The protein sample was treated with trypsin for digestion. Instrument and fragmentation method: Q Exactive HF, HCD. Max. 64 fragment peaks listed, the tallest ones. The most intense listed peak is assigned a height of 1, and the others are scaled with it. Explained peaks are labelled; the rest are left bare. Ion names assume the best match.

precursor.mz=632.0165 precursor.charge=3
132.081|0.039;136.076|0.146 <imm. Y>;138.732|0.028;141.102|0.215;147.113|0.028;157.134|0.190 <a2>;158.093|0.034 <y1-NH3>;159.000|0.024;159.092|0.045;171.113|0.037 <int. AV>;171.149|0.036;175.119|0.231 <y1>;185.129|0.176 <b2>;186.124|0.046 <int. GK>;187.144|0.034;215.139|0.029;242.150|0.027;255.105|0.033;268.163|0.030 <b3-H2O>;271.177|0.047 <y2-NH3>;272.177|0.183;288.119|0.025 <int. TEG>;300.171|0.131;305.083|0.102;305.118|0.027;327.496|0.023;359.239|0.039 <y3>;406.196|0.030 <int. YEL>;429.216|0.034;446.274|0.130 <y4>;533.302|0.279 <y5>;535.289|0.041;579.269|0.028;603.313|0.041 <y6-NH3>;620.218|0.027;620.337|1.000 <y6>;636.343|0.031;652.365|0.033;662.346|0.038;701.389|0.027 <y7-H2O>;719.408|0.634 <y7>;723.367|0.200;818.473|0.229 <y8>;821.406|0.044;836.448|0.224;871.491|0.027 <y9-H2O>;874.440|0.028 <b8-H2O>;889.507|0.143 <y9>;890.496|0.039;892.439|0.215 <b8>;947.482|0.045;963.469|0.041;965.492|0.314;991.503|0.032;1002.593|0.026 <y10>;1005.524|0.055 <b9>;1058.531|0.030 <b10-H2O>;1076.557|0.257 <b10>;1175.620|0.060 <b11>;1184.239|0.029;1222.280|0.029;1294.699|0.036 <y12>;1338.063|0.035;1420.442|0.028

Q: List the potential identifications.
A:
1. LATEGKYELAVVSSSALR, very high
Further peaks fit a co-eluting peptide: LWELSTGTTTR, charge 2, m/z 632.83; its peaks: b2 300.171, b3 429.216, y7 723.367, y8 836.448, y9 965.492